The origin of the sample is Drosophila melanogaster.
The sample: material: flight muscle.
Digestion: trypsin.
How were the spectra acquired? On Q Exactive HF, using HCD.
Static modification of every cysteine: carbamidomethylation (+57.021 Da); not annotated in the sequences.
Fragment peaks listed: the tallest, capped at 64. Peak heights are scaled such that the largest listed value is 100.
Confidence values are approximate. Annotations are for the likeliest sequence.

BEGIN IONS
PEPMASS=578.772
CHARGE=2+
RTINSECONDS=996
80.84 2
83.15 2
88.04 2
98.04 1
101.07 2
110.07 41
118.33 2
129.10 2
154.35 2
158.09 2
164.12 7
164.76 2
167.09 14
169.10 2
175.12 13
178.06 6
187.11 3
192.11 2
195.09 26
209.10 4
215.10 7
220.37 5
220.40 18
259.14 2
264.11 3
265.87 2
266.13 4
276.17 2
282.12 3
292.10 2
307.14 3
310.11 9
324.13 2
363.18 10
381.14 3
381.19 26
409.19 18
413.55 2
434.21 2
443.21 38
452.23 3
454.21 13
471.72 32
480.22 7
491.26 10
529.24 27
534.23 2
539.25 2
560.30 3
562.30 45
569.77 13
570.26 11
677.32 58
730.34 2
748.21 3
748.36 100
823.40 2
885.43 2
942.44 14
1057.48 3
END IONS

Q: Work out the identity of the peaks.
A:
175.12	y1 +R
276.17	y2 +T
491.26	y4 +QS
562.30	y5 +A
677.32	y6 +D
748.36	y7 +A
443.21	y8(2+) +H
942.44	y9 +G
471.72	y9(2+)
1057.48	y10 +D
529.24	y10(2+)
215.10	b2 +VD
409.19	b4 +GH
480.22	b5 +A
158.09	y1-17
259.14	y2-17
730.34	y7-18
187.11	a2
452.23	a5
569.77	precursor-18(2+)
570.26	precursor-17(2+)
167.09	int GH-28
195.09	int GH
209.10	int HA
266.13	int GHA
310.11	int DGH
324.13	int HAD
101.07	imm. Q
110.07	imm. H

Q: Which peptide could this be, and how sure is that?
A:
1. VDGHADAQSTR	99%

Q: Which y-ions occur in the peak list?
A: y1, y2, y4, y5, y6, y7, y8, y9 and y10.

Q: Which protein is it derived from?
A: Terribly reduced optic lobes, isoform BD (trol, A0ACD4DAU3), residues 2826 to 2836.

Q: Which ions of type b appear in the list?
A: b2, b4 and b5.

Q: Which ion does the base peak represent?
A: What appears at m/z 748.36 is y7, namely the last 7 residues (ADAQSTR), charge 1+.